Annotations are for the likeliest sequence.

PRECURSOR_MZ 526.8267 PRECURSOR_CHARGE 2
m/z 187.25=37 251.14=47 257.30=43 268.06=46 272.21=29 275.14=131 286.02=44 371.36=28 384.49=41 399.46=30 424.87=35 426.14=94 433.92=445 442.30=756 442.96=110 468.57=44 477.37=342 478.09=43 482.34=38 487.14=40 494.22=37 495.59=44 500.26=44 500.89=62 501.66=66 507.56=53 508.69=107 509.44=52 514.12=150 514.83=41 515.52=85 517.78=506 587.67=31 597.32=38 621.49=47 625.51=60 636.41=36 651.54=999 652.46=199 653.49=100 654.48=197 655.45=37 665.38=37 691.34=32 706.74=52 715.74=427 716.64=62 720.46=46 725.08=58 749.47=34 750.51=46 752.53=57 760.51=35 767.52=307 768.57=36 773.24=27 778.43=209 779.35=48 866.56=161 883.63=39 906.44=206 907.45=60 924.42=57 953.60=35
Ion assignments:
b2	187.25
b3-H2O	268.06
y2	275.14
b4	399.46
y7^2	433.92
y8^2	477.37
precursor-H2O^2	517.78
y5-H2O	636.41
y5	654.48
y5 iso1	655.45
b6	665.38
y6-H2O	749.47
b7-H2O	760.51
y6	767.52
y6 iso1	768.57
b7	778.43
b7 iso1	779.35
y7	866.56
b8	906.44
b8 iso1	907.45
y8	953.60
Rank 1: VSVIEHLKK
Match confidence: almost certain, 99%
Modifications: none
Formula: C48H85N13O13
Precursor error: -0.1 ppm
Bonds covered: 7 of 8
Precursor neutral mass: 1051.639 Da
Residues the ladder does not order: E5-H6

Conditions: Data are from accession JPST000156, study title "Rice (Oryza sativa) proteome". Taxon: Oryza sativa. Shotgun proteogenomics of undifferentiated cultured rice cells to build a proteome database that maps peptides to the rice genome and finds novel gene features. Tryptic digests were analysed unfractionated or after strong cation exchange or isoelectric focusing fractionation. Experimental condition: material: undifferentiated cultured cells; extract: tryptic digest. Proteolysis was carried out with trypsin. Spectra from LTQ Orbitrap. MS2 resolution: low (0.5 m/z tolerance).